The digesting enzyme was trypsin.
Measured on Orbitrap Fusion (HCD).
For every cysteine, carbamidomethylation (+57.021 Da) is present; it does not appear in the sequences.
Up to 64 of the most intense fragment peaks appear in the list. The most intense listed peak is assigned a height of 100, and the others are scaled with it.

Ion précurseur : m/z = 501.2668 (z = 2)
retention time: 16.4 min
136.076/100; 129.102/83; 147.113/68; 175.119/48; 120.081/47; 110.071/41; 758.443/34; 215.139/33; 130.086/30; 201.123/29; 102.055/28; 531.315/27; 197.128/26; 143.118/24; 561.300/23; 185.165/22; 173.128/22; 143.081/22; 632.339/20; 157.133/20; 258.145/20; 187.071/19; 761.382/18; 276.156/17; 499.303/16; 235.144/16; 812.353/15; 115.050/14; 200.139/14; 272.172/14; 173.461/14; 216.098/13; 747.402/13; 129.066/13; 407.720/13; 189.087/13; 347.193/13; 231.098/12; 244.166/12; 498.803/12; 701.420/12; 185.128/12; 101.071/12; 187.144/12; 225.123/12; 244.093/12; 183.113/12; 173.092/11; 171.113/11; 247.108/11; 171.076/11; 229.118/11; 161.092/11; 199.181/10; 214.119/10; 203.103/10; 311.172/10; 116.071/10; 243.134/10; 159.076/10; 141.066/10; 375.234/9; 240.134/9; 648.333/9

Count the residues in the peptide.
The peptide is 11 residues long.

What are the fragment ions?
102.06 (E immonium) | 115.05 (b2) | 129.10 (y1-H2O) | 130.09 (y1-NH3) | 147.11 (y1) | 216.10 (a3) | 244.09 (b3) | 258.15 (y2-H2O) | 276.16 (y2) | 347.19 (y3) | 531.32 (y5) | 701.42 (y7) | 758.44 (y8)

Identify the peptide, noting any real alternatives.
GGEGGIALAEK
Estimated confidence: 99%
Could also be: n/a

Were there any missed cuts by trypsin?
The peptide contains none.

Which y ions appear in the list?
y1, y2, y3, y5, y7 and y8.

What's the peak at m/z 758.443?
For m/z 758.443, the assignment is y8: the last 8 residues (GGIALAEK), charge 1+.